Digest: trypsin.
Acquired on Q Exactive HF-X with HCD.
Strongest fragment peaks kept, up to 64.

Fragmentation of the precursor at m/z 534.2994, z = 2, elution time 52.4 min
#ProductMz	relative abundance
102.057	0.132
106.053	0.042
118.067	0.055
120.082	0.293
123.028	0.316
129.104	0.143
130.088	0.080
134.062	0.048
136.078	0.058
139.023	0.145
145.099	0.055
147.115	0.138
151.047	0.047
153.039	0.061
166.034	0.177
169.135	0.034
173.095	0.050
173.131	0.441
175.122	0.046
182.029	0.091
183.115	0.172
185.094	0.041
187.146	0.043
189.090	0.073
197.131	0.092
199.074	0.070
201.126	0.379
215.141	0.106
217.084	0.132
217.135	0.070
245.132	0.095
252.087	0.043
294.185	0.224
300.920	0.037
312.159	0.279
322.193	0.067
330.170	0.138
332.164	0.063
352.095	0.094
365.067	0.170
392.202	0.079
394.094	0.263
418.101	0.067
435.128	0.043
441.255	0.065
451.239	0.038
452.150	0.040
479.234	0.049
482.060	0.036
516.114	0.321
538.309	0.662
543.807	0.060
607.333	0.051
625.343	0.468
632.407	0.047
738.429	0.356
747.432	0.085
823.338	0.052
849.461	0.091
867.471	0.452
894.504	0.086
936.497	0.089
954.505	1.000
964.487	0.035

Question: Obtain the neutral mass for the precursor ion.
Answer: The calculation (m/z − 1.00728) × 2 returns 1066.584 Da.

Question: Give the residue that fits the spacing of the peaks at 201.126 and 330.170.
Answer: Delta = 129.044; match: glutamate (E) (residue mass 129.043).

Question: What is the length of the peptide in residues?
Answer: Residue count: 9.

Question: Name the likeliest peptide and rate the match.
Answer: ISEISPFFK [0.99]

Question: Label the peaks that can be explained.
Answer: 102.057 is E immonium | 120.082 is F immonium | 129.104 is y1-H2O | 130.088 is y1-NH3 | 147.115 is y1 | 173.131 is a2 | 183.115 is b2-H2O | 185.094 is int(SP) | 189.090 is int(SE-CO) | 199.074 is int(SE-H2O) | 201.126 is b2 | 217.084 is int(SE) | 217.135 is int(PF-CO) | 245.132 is int(PF) | 294.185 is y2 | 312.159 is b3-H2O | 330.170 is b3 | 332.164 is int(SPF) | 392.202 is int(PFF) | 441.255 is y3 | 479.234 is int(SPFF) | 538.309 is y4 | 607.333 is y5-H2O | 625.343 is y5 | 738.429 is y6 | 849.461 is y7-H2O | 867.471 is y7 | 936.497 is y8-H2O | 954.505 is y8

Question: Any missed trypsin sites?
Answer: No, none.

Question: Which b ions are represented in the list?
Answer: b2 and b3.

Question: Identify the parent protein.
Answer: Exodeoxyribonuclease V subunit gamma (KIJ07_04115, A0ABS7V2L2, Leuconostoc gelidum), residues 699 to 707 (not unique: other genes encoding it, 2).